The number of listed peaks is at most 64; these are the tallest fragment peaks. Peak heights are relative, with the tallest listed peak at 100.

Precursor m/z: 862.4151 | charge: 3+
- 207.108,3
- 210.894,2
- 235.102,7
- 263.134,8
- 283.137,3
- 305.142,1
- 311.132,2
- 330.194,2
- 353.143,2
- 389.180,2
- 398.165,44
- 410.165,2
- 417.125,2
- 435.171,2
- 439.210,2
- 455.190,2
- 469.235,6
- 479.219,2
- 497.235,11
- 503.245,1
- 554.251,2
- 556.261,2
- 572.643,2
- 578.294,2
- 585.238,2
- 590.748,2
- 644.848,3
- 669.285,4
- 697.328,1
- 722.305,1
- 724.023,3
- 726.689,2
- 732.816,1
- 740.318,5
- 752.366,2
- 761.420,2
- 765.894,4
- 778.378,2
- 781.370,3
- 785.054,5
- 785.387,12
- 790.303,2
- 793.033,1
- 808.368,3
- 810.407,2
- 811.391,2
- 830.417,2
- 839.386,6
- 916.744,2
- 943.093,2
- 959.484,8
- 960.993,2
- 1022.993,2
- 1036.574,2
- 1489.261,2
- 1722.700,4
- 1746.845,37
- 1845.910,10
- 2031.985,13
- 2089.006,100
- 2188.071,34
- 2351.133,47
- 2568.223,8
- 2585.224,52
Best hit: SFYVGDAVSEEDIHAKYEDGILK
Confidence: very likely
Modifications: none
Calculated monoisotopic mass: 2584.2333 Da
Bond coverage: 10 of 22
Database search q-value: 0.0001
Observed mass: 2584.223 Da
Order taken from the database: S1-F2, E11-H14, A15-K23
Assigned peaks:
- 207.108,3 none
- 210.894,2 none
- 235.102,7 none
- 263.134,8 none
- 283.137,3 none
- 305.142,1 none
- 311.132,2 none
- 330.194,2 none
- 353.143,2 none
- 389.180,2 none
- 398.165,44 b3
- 410.165,2 none
- 417.125,2 none
- 435.171,2 none
- 439.210,2 none
- 455.190,2 none
- 469.235,6 none
- 479.219,2 none
- 497.235,11 b4
- 503.245,1 none
- 554.251,2 b5
- 556.261,2 none
- 572.643,2 none
- 578.294,2 none
- 585.238,2 none
- 590.748,2 none
- 644.848,3 none
- 669.285,4 b6
- 697.328,1 none
- 722.305,1 b7-H2O
- 724.023,3 none
- 726.689,2 none
- 732.816,1 none
- 740.318,5 b7
- 752.366,2 none
- 761.420,2 none
- 765.894,4 y13++
- 778.378,2 none
- 781.370,3 none
- 785.054,5 none
- 785.387,12 none
- 790.303,2 none
- 793.033,1 none
- 808.368,3 none
- 810.407,2 none
- 811.391,2 a8
- 830.417,2 y14++
- 839.386,6 b8
- 916.744,2 none
- 943.093,2 none
- 959.484,8 none
- 960.993,2 none
- 1022.993,2 none
- 1036.574,2 y9
- 1489.261,2 none
- 1722.700,4 none
- 1746.845,37 y15
- 1845.910,10 y16
- 2031.985,13 y18
- 2089.006,100 y19
- 2188.071,34 y20
- 2351.133,47 y21
- 2568.223,8 none
- 2585.224,52 precursor

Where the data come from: Digest: trypsin.